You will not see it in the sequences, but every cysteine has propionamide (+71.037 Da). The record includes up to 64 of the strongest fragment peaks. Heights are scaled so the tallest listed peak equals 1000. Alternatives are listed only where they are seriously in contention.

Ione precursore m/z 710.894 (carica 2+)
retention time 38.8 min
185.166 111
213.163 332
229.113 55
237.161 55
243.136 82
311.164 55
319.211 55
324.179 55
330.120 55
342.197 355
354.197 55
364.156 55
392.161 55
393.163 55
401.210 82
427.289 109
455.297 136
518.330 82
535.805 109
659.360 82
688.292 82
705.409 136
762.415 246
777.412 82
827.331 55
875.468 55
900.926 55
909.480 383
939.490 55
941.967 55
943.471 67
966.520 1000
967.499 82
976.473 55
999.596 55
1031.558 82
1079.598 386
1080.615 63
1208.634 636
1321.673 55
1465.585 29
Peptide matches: {"VLEIGFGMAIAATK": 0.99}
Chemical formula: C65H109N15O18S
Intensity explained: 65%
Backbone bonds with an ion: 7 of 13
Protein match: Guanidinoacetate N-methyltransferase (gamt, A0A8C4I4X9)
Position in protein: 63-76
Taxon: Dicentrarchus labrax
Neutral mass: 1419.773 Da
Fragment matches: {"a2": 185.166, "b2": 213.163, "int(LE)": 243.136, "b3": 342.197, "y7": 705.409, "y8": 762.415, "y9": 909.480, "y10": 966.520, "b10": 1031.558, "y11": 1079.598, "y12": 1208.634}

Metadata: Sample origin: Dicentrarchus labrax. Recorded for this sample: run type: pooled QC. For digestion, trypsin was used. The instrument used was TripleTOF 5600.